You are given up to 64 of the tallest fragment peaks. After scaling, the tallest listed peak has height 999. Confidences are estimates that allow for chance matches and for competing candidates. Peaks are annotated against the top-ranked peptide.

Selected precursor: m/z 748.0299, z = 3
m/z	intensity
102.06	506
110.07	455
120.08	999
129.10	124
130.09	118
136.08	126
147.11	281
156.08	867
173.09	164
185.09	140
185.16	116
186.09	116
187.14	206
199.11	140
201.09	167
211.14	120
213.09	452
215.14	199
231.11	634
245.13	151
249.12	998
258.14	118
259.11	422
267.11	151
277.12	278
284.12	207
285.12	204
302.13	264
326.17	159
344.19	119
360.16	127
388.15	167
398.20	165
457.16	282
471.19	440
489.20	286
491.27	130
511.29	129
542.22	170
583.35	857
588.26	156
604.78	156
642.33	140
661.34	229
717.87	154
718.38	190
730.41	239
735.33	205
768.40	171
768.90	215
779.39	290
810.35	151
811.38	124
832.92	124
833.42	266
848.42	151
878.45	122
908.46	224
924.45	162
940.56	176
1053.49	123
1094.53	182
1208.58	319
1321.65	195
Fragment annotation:
156.08	y1
285.12	y2
398.20	y3
511.29	y4
642.33	y5
779.39	y6
878.45	y7
1094.53	y9
1208.58	y10
604.78	y10++
1321.65	y11
661.34	y11++
717.87	y12++
768.40	y13++
832.92	y14++
277.12	b2
267.11	y2-H2O
259.11	b2-H2O
388.15	b3-H2O
489.20	b4-H2O
102.06	a1
249.12	a2
173.09	int(TA)
187.14	int(TL-CO)
201.09	int(AE)
215.14	int(TL)
284.12	int(ETA-H2O)
302.13	int(ETA)
110.07	H immonium
120.08	F immonium
718.38	y12++ iso1
768.90	y13++ iso1
Top candidate: EFETAETLLNSEVHMLLEH
Probability correct: 0.99
Elemental formula: C98H152N24O34S; Precursor error: +2.5 ppm; Bond coverage: 14 of 18; Protein match: DNA-directed RNA polymerase II subunit RPB4 (POLR2D, O15514); Location: 25-43; Organism: Homo sapiens

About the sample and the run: Taxon: Homo sapiens. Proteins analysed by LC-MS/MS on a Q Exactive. Conditions of this sample: method: Q Exactive, LC-MS/MS. Precursors were fragmented using HCD.